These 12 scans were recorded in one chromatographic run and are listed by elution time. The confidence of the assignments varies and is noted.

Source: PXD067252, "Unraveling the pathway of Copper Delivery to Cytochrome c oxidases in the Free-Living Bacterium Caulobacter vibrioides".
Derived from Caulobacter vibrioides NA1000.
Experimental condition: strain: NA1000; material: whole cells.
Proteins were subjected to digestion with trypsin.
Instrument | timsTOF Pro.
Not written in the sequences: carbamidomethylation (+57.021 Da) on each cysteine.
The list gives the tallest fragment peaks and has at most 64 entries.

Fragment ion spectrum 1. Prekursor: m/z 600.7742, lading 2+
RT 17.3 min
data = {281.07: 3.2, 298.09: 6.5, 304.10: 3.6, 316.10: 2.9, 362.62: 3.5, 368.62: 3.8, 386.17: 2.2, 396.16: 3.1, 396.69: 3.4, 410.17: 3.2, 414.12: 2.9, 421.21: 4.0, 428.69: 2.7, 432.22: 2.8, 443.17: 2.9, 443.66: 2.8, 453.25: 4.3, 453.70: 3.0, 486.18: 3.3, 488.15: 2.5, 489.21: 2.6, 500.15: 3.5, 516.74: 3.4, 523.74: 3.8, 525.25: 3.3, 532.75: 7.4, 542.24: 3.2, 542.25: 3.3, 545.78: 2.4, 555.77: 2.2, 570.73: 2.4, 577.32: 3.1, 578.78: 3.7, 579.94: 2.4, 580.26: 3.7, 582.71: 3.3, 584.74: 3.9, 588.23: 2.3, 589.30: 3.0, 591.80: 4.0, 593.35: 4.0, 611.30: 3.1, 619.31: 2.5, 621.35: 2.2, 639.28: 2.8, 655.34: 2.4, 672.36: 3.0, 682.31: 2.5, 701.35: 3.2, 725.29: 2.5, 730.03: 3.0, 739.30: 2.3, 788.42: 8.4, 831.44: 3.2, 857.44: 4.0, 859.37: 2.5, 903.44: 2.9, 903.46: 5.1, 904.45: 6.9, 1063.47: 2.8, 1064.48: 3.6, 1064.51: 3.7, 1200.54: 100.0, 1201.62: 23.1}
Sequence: HCN(+0.98)SGVLAADR [60%]
Ions assigned: 298.09 = b2 | 432.22 = y4 | 500.15 = b4 | 523.74 = y10-NH3++ | 788.42 = y8 | 903.46 = y9 | 1063.47 = y10 | 1064.48 = y10 isotope | 1200.54 = precursor

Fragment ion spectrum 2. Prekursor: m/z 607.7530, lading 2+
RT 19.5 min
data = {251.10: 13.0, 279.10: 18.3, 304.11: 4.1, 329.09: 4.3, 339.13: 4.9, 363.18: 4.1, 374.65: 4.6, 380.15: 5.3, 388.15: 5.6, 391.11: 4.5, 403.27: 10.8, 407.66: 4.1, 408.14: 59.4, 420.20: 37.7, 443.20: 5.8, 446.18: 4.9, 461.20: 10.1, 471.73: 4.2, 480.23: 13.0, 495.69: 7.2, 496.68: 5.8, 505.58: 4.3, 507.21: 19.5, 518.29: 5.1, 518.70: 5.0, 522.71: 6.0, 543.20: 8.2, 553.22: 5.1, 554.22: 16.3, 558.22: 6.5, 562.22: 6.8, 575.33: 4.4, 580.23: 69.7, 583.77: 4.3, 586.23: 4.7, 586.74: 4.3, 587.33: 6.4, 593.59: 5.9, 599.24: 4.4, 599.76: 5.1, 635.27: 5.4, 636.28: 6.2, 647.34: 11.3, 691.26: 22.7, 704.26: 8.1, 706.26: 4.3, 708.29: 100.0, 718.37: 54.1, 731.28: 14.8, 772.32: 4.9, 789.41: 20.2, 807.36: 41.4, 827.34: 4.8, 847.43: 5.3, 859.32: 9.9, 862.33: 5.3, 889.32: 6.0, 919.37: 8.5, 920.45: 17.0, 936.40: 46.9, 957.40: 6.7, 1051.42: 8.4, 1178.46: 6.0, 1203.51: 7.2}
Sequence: YDEVQCGMGR [99%]
Protein's organism: Caulobacter vibrioides | Order taken from the database: M8-R10
Ions assigned: 251.10 = a2 | 279.10 = b2 | 363.18 = y3 | 380.15 = a3 | 408.14 = b3 | 420.20 = y4 | 507.21 = b4 | 580.23 = y5 | 599.24 = precursor-NH3++ | 635.27 = b5 | 691.26 = y6-NH3 | 708.29 = y6 | 807.36 = y7 | 919.37 = y8-NH3 | 936.40 = y8 | 1051.42 = y9

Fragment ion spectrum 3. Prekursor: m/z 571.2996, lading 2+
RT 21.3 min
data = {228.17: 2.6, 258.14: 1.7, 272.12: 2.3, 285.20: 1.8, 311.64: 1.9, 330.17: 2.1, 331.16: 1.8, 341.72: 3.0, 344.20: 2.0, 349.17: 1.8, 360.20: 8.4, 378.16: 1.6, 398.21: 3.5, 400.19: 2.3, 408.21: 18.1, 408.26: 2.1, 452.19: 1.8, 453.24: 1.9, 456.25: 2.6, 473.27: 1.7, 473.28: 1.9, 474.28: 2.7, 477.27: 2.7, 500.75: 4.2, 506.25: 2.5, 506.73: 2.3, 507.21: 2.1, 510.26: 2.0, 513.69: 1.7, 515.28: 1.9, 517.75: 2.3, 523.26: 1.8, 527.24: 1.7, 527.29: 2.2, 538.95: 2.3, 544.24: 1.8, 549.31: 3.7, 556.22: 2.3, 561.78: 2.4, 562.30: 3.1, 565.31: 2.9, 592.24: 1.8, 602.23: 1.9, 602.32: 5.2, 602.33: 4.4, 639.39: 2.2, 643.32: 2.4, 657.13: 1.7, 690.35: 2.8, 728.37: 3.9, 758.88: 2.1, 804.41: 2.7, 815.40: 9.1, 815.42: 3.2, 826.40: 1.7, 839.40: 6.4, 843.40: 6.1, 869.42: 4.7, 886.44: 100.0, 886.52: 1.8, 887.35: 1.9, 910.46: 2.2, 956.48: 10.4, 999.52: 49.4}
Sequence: AAIASGS(-18.01)ELGQR [65%]; else AAIAS(-18.01)GSELGQR [20%]
The site of the modification is ambiguous.
Protein's organism: Caulobacter vibrioides
Ions assigned for the leading candidate: 228.17 = a3 | 360.20 = y3 | 408.21 = y8++ | 453.24 = b6-H2O | 456.25 = y4-NH3 | 473.28 = y4 | 562.30 = precursor-H2O++ | 602.33 = y5 | 728.37 = y7 | 815.40 = y8 | 869.42 = y9-NH3 | 886.44 = y9 | 999.52 = y10

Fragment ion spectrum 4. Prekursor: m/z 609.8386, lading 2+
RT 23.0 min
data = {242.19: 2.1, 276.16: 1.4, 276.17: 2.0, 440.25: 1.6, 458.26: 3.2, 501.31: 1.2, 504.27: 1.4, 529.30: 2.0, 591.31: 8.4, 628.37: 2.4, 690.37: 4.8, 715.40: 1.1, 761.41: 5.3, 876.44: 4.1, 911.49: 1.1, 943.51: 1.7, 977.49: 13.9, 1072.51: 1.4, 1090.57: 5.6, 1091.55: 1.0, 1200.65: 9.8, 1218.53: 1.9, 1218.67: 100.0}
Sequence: KLTDAVSVETR [99%]
Protein's organism: Caulobacter vibrioides | Order taken from the database: V8-E9, T10-R11
Ions assigned: 242.19 = b2 | 276.17 = y2 | 440.25 = b4-H2O | 458.26 = b4 | 504.27 = y4 | 529.30 = b5 | 591.31 = y5 | 628.37 = b6 | 690.37 = y6 | 715.40 = b7 | 761.41 = y7 | 876.44 = y8 | 943.51 = b9 | 977.49 = y9 | 1090.57 = y10 | 1218.67 = precursor

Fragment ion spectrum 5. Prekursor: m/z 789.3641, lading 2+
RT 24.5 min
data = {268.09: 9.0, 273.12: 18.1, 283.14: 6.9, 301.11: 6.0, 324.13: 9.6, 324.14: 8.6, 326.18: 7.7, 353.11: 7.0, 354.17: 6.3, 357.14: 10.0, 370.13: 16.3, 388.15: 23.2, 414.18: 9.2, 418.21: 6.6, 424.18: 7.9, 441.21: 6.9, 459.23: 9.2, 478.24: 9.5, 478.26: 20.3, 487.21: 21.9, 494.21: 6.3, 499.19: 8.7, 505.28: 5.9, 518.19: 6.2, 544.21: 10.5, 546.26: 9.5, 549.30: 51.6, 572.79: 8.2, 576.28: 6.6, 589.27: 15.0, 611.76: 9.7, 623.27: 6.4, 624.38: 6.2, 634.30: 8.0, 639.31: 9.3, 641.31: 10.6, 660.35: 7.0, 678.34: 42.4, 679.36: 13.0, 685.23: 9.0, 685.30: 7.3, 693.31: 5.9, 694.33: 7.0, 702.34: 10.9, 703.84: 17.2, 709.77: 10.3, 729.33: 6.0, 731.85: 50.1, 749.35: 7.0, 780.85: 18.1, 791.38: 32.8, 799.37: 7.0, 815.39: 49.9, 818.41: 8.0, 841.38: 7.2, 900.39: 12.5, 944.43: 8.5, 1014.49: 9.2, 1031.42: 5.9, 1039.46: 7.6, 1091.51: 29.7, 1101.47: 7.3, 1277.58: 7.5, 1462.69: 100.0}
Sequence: N(+0.98)GQSVFEHEATTTR [98%]
Protein's organism: Caulobacter vibrioides | Order taken from the database: G2-Q3, T11-R14
Ions assigned: 273.12 = a3 | 301.11 = b3 | 370.13 = b4-H2O | 388.15 = b4 | 478.26 = y4 | 487.21 = b5 | 546.26 = y9++ | 549.30 = y5 | 634.30 = b6 | 639.31 = y11++ | 678.34 = y6 | 693.31 = b13-H2O++ | 694.33 = y12-H2O++ | 731.85 = y13++ | 780.85 = precursor-NH3++ | 815.39 = y7 | 900.39 = b8 | 944.43 = y8 | 1091.51 = y9 | 1462.69 = y13

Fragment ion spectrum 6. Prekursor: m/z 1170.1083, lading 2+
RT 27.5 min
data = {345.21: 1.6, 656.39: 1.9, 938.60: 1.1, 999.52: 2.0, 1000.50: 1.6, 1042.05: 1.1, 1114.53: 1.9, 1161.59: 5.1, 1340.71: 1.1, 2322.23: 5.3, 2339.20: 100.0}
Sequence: QEQASSGVVIN(+0.98)GTEPGKPITPTK [60%]
Ions assigned: 345.21 = y3 | 656.39 = y6 | 999.52 = b10 | 1114.53 = b11 | 1161.59 = precursor-NH3++ | 1340.71 = y13 | 2339.20 = precursor

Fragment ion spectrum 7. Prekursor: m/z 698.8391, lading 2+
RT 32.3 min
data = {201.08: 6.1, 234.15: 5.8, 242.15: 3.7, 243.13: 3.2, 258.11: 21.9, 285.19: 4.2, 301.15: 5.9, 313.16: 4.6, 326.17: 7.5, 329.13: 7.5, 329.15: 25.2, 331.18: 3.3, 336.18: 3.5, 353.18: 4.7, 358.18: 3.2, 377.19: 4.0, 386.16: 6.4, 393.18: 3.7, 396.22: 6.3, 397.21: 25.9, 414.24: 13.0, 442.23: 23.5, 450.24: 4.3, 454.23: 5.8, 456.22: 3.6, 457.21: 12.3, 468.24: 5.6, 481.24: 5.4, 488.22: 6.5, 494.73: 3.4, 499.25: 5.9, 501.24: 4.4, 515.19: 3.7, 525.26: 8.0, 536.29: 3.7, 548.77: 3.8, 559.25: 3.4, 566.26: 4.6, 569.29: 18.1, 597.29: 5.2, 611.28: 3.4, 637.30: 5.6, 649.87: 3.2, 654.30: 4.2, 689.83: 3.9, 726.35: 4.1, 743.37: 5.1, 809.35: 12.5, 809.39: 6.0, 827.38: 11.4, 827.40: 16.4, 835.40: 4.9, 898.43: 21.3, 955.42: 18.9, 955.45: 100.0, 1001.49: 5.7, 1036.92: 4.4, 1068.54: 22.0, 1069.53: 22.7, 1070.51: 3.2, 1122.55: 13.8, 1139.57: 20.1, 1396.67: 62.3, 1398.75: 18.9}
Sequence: GAEALGAET(-18.01)FAYSK [55%]; else GAEALGAE(-18.01)TFAYSK [25%]
The site of the modification is ambiguous.
Ions assigned for the leading candidate: 234.15 = y2 | 242.15 = int ALG | 258.11 = b3 | 301.15 = a4 | 329.15 = b4 | 397.21 = y3 | 414.24 = a5 | 442.23 = b5 | 450.24 = y4-H2O | 468.24 = y4 | 481.24 = b6-H2O | 499.25 = b6 | 689.83 = precursor-H2O++ | 809.39 = y7-H2O | 827.40 = y7 | 898.43 = y8 | 955.45 = y9 | 1068.54 = y10 | 1069.53 = y10 isotope | 1122.55 = y11-NH3 | 1139.57 = y11 | 1396.67 = precursor

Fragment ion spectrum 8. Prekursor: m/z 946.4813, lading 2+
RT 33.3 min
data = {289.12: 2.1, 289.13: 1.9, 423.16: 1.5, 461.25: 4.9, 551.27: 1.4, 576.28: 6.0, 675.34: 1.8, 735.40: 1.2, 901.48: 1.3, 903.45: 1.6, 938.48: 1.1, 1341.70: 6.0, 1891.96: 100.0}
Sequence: YVCKPVELDIVN(+0.98)GQTR [90%]
Protein's organism: Caulobacter vibrioides | Order taken from the database: Y1-C3, P5-L8, D9-I10, G13-R16
Ions assigned: 461.25 = y4 | 551.27 = b4 | 576.28 = y5 | 675.34 = y6 | 735.40 = y13++ | 903.45 = y8 | 1341.70 = y12 | 1891.96 = precursor

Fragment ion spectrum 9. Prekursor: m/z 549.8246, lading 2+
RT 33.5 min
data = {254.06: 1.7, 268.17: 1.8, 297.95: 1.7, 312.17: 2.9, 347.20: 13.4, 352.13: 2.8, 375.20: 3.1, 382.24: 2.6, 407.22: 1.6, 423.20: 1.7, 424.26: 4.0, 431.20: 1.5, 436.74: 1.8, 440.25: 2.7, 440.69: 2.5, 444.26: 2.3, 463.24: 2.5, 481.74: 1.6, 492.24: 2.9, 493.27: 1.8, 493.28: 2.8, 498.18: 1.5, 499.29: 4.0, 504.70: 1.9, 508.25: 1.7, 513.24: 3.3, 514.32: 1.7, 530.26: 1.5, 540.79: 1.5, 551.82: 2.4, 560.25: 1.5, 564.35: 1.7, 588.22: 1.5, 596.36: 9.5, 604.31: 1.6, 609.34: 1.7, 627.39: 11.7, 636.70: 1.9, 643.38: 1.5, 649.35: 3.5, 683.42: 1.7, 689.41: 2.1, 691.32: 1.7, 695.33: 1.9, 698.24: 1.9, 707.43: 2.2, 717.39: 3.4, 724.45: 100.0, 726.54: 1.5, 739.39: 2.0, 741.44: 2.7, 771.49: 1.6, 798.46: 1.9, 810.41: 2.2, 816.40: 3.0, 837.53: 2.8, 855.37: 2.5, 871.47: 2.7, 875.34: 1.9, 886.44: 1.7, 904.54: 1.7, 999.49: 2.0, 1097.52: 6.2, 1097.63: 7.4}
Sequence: GGFLPGIRPGK [50%]
Ions assigned: 268.17 = int LPG | 375.20 = b4 | 424.26 = int PGIR | 627.39 = y6 | 707.43 = y7-NH3 | 724.45 = y7 | 798.46 = b8 | 837.53 = y8

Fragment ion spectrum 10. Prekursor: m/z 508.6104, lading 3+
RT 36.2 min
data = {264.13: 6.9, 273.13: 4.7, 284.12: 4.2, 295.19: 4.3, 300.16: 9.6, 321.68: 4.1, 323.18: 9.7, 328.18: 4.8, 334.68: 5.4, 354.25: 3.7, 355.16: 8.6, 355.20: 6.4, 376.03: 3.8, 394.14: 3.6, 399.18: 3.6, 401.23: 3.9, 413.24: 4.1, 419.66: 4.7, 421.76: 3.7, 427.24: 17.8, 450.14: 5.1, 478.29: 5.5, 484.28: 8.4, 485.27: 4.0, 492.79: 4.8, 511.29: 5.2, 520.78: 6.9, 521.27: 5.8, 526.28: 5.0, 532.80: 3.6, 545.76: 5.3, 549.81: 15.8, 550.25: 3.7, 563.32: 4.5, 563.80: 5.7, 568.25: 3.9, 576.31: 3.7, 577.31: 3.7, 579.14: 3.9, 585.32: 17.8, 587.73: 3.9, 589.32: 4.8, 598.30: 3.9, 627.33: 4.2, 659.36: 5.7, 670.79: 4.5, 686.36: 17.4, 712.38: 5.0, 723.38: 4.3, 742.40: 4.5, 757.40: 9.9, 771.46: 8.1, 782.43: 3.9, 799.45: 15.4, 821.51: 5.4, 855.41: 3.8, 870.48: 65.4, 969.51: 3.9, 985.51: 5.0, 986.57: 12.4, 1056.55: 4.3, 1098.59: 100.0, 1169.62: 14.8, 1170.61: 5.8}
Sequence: KGHYSLLAIDAPAPA [80%]
Ions assigned: 295.19 = a3 | 300.16 = int AID | 323.18 = b3 | 334.68 = b6-H2O++ | 355.20 = y4 | 413.24 = int LAID | 427.24 = b8-NH3++ | 576.31 = b11-H2O++ | 585.32 = b11++ | 686.36 = b6 | 782.43 = b7-NH3 | 799.45 = b7 | 870.48 = b8 | 1098.59 = b10 | 1169.62 = b11

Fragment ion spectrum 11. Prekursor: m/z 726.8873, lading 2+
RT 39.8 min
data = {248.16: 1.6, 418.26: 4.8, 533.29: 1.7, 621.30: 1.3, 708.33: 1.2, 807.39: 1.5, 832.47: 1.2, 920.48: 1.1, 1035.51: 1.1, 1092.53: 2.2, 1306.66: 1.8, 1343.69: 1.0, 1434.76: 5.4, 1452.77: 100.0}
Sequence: HT(-18.01)ASLESVLDGLTK [40%]; else HTAS(-18.01)LESVLDGLTK [30%]; else HTASLE(-18.01)SVLDGLTK [15%]
The site of the modification is ambiguous.
Protein's organism: Caulobacter vibrioides
Ions assigned for the leading candidate: 248.16 = y2 | 418.26 = y4 | 533.29 = y5 | 621.30 = b6 | 708.33 = b7 | 807.39 = b8 | 832.47 = y8 | 920.48 = b9 | 1035.51 = b10 | 1092.53 = b11 | 1306.66 = b13 | 1452.77 = precursor

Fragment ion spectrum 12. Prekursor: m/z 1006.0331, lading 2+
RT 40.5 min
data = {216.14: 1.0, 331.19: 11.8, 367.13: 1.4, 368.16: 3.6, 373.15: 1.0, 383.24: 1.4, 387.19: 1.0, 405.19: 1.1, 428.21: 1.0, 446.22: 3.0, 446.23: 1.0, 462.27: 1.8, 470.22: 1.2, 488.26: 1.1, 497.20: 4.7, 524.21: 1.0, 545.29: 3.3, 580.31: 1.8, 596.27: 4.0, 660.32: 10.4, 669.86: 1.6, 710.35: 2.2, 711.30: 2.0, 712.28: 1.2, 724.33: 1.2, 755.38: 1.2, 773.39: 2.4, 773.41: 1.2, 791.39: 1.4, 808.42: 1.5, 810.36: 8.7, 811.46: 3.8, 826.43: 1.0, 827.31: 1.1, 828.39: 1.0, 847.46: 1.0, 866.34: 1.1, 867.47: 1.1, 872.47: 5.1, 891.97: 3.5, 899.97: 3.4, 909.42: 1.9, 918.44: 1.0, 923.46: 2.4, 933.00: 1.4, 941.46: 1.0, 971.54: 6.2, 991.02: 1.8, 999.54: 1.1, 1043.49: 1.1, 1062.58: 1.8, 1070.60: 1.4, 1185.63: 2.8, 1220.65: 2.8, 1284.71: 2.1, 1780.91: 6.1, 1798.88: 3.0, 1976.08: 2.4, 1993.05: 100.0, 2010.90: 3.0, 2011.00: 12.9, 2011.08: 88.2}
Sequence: IVST(-18.01)SQEVDVVVLDVDPSK [30%]; else IVSTS(-18.01)QEVDVVVLDVDPSK [25%]; else IVS(-18.01)TSQEVDVVVLDVDPSK [25%]; else IVSTSQE(-18.01)VDVVVLDVDPSK [10%]
The site of the modification is ambiguous.
Protein's organism: Caulobacter vibrioides
Ions assigned for the leading candidate: 216.14 = y2-H2O | 331.19 = y3 | 428.21 = y4-H2O | 446.22 = y4 | 545.29 = y5 | 580.31 = b6-H2O | 660.32 = y6 | 755.38 = y7-H2O | 773.39 = y7 | 808.42 = b8-H2O | 826.43 = b8 | 872.47 = y8 | 899.97 = y17++ | 923.46 = b9-H2O | 941.46 = b9 | 971.54 = y9 | 1070.60 = y10 | 1185.63 = y11 | 1220.65 = b12-H2O | 1284.71 = y12 | 1780.91 = y17-H2O | 1798.88 = y17